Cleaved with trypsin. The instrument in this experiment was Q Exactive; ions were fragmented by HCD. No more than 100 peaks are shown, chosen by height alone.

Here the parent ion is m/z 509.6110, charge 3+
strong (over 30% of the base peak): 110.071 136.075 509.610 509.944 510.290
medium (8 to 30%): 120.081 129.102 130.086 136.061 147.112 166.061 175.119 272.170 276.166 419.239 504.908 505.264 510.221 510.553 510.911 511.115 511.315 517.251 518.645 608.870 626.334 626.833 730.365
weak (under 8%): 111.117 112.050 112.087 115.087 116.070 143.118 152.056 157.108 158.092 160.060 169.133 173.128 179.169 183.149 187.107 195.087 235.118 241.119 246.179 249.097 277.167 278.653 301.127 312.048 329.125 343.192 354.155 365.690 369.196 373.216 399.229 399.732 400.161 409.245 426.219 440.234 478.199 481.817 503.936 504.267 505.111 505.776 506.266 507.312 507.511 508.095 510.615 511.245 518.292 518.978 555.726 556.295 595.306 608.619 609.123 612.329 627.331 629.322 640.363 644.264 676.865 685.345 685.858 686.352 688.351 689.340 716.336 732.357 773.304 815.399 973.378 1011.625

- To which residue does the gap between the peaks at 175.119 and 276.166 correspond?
  The residue mass of threonine (T) is 101.048, which matches the gap of 101.047.

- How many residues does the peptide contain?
  Length: 12 residues.

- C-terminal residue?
  Arginine, R.

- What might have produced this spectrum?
  RIWGQRPDLETR (0.99)

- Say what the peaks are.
  509.610: prec^3+
509.944: prec^3+ isotope
175.119: y1
276.166: y2
626.334: b10^2+
626.833: b10^2+ isotope
505.264: b8^2+
730.365: y6
503.936: prec-NH3^3+
504.267: prec-NH3^3+ isotope
518.292: y4
112.087: imm. R-NH3
399.229: b6^2+
157.108: y1-H2O
277.167: y2 isotope
158.092: y1-NH3
365.690: y6^2+
627.331: b10^2+ 2nd isotope
629.322: y10^2+
676.865: b11^2+
399.732: b6^2+ isotope
685.858: y11^2+